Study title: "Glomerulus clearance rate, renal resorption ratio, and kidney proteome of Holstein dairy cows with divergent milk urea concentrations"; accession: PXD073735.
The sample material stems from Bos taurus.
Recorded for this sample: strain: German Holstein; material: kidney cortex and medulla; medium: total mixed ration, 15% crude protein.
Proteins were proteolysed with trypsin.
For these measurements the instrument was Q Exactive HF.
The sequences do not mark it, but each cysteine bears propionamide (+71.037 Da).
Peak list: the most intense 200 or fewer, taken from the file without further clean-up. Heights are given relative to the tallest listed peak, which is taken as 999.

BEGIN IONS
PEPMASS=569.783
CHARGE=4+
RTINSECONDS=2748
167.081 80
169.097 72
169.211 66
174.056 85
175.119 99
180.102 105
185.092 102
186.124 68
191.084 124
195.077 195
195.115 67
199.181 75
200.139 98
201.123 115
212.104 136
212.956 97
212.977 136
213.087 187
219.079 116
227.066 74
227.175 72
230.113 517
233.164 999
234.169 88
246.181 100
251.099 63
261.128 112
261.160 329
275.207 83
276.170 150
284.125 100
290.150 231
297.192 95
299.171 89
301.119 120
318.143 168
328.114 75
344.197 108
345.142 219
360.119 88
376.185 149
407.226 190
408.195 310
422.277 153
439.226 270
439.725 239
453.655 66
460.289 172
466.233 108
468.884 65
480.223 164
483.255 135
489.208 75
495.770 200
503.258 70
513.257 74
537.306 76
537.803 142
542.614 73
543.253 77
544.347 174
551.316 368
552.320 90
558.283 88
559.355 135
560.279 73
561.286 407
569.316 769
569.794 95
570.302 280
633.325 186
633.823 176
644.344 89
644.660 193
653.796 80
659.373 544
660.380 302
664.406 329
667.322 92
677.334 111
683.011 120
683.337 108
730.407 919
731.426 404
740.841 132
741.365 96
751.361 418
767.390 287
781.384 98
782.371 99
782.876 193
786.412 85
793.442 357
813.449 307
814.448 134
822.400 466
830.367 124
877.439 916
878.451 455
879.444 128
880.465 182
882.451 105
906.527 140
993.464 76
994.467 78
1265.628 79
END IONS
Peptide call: TQDPAKAPN(+0.98)SPDM(+15.99)LEIEFKK
Certainty: 0.80
Not ruled out: none of these (prob. 0.20)
Interpreted peaks: 212.104 = b2-H2O, 213.087 = b2-NH3, 230.113 = b2, 275.207 = y2, 284.125 = int DPA, 297.192 = int PAK, 328.114 = b3-NH3, 345.142 = b3, 422.277 = y3, 551.316 = y4, 552.320 = y4 M+1, 633.325 = y10++, 633.823 = y10++ M+1, 644.660 = y17+++, 664.406 = y5, 683.011 = y18+++, 782.876 = y13++, 793.442 = y6, 882.451 = y15++, 906.527 = y7, 993.464 = b10-H2O, 994.467 = b10-NH3, 1265.628 = y10